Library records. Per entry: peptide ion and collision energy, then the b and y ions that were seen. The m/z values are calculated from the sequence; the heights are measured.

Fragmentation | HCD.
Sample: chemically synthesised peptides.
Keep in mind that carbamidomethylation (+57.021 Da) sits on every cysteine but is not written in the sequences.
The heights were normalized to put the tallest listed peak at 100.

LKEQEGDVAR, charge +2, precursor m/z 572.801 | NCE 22
mz[175.119]=4 y1
mz[242.186]=48 b2
mz[246.156]=3 y2
mz[345.224]=18 y3
mz[371.229]=15 b3
mz[516.259]=33 y9(2+)
mz[517.273]=18 y5
mz[628.330]=12 b5
mz[646.315]=15 y6
mz[774.374]=24 y7
mz[800.378]=19 b7
mz[903.417]=100 y8
mz[970.484]=3 b9

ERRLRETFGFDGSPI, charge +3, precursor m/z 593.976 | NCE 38
mz[132.102]=3 y1
mz[229.155]=100 y2
mz[286.151]=2 b2
mz[316.187]=2 y3
mz[356.222]=5 b5(2+)
mz[420.744]=1 b6(2+)
mz[573.312]=4 b9(2+)
mz[646.847]=7 b10(2+)
mz[704.360]=14 b11(2+)
mz[732.871]=16 b12(2+)
mz[776.387]=5 b13(2+)

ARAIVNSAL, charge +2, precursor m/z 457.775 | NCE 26
mz[132.102]=77 y1
mz[203.139]=26 y2
mz[290.171]=4 y3
mz[313.193]=6 b6(2+)
mz[356.709]=32 b7(2+)
mz[392.227]=6 b8(2+)
mz[412.267]=10 b4
mz[511.335]=33 b5
mz[625.378]=34 b6
mz[687.404]=11 y7
mz[712.410]=100 b7
mz[783.447]=95 b8